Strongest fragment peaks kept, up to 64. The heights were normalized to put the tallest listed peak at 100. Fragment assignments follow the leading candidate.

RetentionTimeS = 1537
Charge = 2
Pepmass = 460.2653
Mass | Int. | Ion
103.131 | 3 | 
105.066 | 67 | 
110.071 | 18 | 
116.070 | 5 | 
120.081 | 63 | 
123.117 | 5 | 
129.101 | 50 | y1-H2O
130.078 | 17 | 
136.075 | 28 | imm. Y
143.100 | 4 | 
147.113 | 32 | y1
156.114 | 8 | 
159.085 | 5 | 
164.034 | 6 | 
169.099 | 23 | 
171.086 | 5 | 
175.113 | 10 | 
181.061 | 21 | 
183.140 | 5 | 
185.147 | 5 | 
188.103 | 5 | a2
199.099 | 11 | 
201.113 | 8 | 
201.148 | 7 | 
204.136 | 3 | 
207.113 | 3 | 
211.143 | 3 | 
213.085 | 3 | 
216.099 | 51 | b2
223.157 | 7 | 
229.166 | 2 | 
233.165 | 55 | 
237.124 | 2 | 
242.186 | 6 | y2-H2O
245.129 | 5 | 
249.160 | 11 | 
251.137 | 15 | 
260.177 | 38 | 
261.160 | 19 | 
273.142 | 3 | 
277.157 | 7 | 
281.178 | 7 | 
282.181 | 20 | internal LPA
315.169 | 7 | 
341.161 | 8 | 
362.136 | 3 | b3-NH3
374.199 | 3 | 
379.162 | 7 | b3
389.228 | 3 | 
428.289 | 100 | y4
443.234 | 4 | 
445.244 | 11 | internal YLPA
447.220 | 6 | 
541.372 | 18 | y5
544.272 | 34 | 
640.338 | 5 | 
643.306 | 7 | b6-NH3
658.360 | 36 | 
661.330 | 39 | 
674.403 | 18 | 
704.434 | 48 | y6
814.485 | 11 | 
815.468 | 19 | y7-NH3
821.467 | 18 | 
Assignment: SQYLPALK (0.95)
PTMs: none | Intensity explained: 38% | Bond coverage: 4 of 7 | Measured neutral mass: 918.516 Da | Termini: one end was not made by the enzyme | Residues whose order the peaks leave open: S1-Q2, P5-L7

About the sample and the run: Digest: trypsin.